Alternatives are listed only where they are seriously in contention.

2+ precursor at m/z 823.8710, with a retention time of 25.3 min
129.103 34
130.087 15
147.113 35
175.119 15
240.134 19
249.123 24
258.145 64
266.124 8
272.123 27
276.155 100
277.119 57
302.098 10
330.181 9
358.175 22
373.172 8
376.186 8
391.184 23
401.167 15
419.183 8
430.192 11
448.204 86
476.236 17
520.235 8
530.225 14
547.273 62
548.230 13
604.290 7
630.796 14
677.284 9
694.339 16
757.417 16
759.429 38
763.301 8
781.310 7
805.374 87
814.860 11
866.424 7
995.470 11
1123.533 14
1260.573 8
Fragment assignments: 147.113 -> y1 | 276.155 -> y2 | 476.236 -> y4 | 604.290 -> y5 | 866.424 -> y7 | 995.470 -> y8 | 1123.533 -> y9 | 1260.573 -> y10 | 630.796 -> y10^2+ | 781.310 -> b6 | 129.103 -> y1-H2O | 130.087 -> y1-NH3 | 258.145 -> y2-H2O | 763.301 -> b6-H2O | 677.284 -> b11-H2O^2+ | 814.860 -> p-H2O^2+
Shortlist:
  EEQHQEYVQAEEK (prob. 99%)
PTMs: none
Precursor mass error: +3.3 ppm
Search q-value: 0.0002
Source protein: SnoaL-like domain-containing protein (CELE_Y48E1C.4, Q8I0Z3)
Position in protein: 204-216
Neutral mass: 1645.727 Da
Order taken from the database: E1-Q3, Y7-V8, A10-E11

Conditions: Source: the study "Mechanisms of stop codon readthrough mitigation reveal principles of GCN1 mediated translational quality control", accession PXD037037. The study's record names Caenorhabditis elegans and Homo sapiens. Digest: trypsin. Peptides were fragmented with HCD and the spectra were recorded on Q Exactive HF.